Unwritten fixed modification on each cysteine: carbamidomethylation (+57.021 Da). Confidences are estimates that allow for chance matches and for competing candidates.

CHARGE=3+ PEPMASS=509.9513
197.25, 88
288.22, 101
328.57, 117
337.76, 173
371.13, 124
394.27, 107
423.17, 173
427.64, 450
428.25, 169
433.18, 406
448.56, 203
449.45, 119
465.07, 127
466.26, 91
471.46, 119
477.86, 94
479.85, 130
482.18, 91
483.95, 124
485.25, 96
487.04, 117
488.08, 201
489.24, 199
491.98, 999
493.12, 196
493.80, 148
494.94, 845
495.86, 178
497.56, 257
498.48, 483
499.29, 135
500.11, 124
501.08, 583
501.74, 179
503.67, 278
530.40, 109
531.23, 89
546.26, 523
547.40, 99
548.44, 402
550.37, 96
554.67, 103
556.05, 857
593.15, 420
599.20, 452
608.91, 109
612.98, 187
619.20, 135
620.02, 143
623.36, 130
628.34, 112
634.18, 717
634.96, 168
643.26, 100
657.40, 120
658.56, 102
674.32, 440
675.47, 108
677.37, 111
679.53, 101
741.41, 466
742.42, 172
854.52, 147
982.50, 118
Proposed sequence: no confident match

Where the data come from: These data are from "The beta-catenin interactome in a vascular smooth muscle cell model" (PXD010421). The sample under study is from Rattus norvegicus. Conditions of this sample: strain: A10 (ATCC CRL-1476); material: aortic vascular smooth muscle cells; medium: high glucose DMEM with 10% fetal bovine serum; treatment: anti-beta-catenin antibody pull-down; extract: immunoprecipitate eluate. Proteolysis: trypsin. MS/MS on LTQ Orbitrap Elite, fragmentation by CID. Expect fragment mass errors of up to 0.5 m/z.